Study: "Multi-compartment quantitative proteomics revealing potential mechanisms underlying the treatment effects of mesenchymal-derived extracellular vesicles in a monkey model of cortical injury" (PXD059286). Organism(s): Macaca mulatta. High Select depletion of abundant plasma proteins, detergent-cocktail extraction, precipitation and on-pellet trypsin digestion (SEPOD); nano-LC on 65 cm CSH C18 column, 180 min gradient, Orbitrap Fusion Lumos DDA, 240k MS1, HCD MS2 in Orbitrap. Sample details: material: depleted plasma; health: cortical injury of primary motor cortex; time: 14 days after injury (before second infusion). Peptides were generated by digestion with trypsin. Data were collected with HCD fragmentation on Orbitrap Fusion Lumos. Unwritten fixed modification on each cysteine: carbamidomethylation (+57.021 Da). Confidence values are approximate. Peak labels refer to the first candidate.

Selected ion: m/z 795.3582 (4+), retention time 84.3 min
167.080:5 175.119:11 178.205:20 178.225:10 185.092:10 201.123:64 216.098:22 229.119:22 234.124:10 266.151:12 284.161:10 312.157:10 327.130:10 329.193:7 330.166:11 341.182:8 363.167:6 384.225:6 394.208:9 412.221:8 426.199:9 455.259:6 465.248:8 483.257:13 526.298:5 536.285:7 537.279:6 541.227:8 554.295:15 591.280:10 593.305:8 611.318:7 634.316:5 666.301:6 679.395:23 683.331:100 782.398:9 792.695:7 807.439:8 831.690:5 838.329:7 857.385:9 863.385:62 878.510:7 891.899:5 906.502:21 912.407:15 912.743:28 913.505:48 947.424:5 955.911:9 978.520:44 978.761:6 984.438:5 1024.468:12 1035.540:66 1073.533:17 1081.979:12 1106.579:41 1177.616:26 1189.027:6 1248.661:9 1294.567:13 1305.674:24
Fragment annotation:
ion	m/z
y1 +R	175.119
y5	679.395
y7 +PH	913.505
y8 +C	1073.533
y8++	537.279
y10++ +GH	634.316
y14++	891.899
y16++ +HQ	1024.468
y17++ +D	1081.979
y19+++ +NV	792.695
y21++ +PD	1294.567
y21+++	863.385
y22+++ +F	912.407
b2 +DL	229.119
b3 +T	330.166
b5 +NF	591.280
y15-NH3++	947.424
b3-H2O	312.157
b4-H2O	426.199
a2	201.123
int. PDN	327.130
int. TNF	363.167
int. PDNVD	541.227
y22+++ 13C	912.743
Peptide candidates:
#1 DLTNFPDNVDHQEEEQGHCPHPFFIR (confidence 0.99)
Modified residues: only the fixed ones
Theoretical neutral mass: 3177.3999 Da
Share of listed intensity explained: 41%
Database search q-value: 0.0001
Protein match: PZP alpha-2-macroglobulin like (LOC100430319, A0A1D5QF45)
Location: 622-647
Neutral mass: 3177.404 Da
Stretches of unproven order: D1-L2, P6-D7, N8-V9, H11-Q12, E13-Q16, G17-H18, P20-H21, P22-I25